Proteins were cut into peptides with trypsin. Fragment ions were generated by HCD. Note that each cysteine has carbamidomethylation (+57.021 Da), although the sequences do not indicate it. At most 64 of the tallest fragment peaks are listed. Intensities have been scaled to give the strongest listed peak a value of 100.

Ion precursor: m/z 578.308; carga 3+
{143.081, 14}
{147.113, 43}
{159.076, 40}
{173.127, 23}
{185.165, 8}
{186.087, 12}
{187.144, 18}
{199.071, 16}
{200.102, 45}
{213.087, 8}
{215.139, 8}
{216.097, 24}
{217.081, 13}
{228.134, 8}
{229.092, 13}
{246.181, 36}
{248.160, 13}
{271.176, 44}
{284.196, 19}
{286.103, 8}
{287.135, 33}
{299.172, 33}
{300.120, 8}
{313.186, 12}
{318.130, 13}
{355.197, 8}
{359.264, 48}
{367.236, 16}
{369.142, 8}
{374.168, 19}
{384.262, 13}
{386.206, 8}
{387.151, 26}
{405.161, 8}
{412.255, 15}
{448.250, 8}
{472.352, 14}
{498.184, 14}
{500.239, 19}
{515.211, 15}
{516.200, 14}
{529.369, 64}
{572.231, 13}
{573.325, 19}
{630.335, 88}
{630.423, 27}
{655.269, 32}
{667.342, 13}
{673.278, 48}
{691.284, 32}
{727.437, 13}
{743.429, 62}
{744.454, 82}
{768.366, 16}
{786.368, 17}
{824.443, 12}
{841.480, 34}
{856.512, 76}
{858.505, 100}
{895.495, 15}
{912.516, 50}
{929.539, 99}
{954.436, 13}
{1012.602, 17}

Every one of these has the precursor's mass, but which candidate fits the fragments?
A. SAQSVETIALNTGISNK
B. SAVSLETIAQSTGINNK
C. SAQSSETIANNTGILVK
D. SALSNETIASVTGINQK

SAQSSETIANNTGILVK, option C. The b and y ion matches total 4 for A, 2 for B, 13 for C and 2 for D.

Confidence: 0.99
Ions assigned:
147.113 → y1
159.076 → b2
186.087 → AN internal
187.144 → TI-CO internal
199.071 → SE-H2O internal
215.139 → TI internal
216.097 → QS internal
217.081 → SE internal
229.092 → NN internal
246.181 → y2
284.196 → GIL internal
287.135 → b3
300.120 → SET-H2O internal
318.130 → SET internal
359.264 → y3
374.168 → b4
386.206 → NTGI internal
405.161 → SSET internal
472.352 → y4
529.369 → y5
572.231 → b6-H2O
630.423 → y6
673.278 → b7-H2O
691.284 → b7
727.437 → y7-NH3
744.454 → y7
786.368 → b8-H2O
841.480 → y8-NH3
858.505 → y8
912.516 → y9-NH3
929.539 → y9
Likely co-fragmented peptide: AAGVLLGPEVTK, 2+, precursor 577.84. Ions: b2 143.081, b3 200.102, y2 248.160, b4 299.172, b5 412.255, y5 573.325, y7 743.429, y8 856.512, y10 1012.602